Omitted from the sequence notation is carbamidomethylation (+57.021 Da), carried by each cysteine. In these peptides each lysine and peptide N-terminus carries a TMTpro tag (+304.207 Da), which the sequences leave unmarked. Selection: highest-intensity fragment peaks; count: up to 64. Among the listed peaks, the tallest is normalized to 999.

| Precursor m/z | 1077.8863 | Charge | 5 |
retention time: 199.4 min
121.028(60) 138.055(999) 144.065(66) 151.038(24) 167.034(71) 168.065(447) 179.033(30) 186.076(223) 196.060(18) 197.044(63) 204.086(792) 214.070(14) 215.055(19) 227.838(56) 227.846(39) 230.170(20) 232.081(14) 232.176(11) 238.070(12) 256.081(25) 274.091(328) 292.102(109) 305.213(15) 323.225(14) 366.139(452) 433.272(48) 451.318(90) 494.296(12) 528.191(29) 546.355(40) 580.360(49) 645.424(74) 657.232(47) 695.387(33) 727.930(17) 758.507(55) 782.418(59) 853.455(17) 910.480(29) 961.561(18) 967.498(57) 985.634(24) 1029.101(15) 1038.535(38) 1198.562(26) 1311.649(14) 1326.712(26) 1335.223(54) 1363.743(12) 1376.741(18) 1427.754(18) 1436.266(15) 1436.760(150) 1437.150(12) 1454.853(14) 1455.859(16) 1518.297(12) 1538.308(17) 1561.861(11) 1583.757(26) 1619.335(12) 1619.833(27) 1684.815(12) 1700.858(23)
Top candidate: QLVLNLTGNTLCAGGASDEK, glycosylated (about 2716 Da of glycan, composition uncertain) (prob. 0.90)
Neutral mass: 5384.395 Da
Fragment assignments: 138.055 (ox HexNAc fragment), 144.065 (ox HexNAc fragment), 168.065 (ox HexNAc-2H2O), 186.076 (ox HexNAc-H2O), 204.086 (ox HexNAc), 274.091 (ox NeuAc-H2O), 292.102 (ox NeuAc), 305.213 (intact tag), 366.139 (ox HexHexNAc), 433.272 (b1), 451.318 (y1), 528.191 (ox Hex2HexNAc), 546.355 (b2), 580.360 (y2), 645.424 (b3), 657.232 (ox HexHexNAcNeuAc), 695.387 (y3), 758.507 (b4), 782.418 (y4), 853.455 (y5), 910.480 (y6), 967.498 (y7), 985.634 (b6), 1038.535 (y8), 1198.562 (y9), 1311.649 (y10), 1335.223 (Y0²⁺), 1436.760 (Y1²⁺), 1454.853 (b11-NH3), 1455.859 (b11-NH3 13C), 1538.308 (Y2²⁺), 1583.757 (y13), 1619.335 (Y3²⁺), 1619.833 (Y3²⁺ 13C), 1684.815 (y14)

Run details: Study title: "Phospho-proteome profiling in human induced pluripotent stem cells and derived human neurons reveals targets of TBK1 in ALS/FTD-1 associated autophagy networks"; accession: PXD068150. The specimen is from Homo sapiens. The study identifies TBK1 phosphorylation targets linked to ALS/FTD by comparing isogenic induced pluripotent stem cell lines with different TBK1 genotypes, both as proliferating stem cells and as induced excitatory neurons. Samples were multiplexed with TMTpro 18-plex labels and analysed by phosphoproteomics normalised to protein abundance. Sample conditions: method: TMTpro 18-plex, Orbitrap HCD MS2. Protease for the digest: trypsin. Ions fragmented via HCD.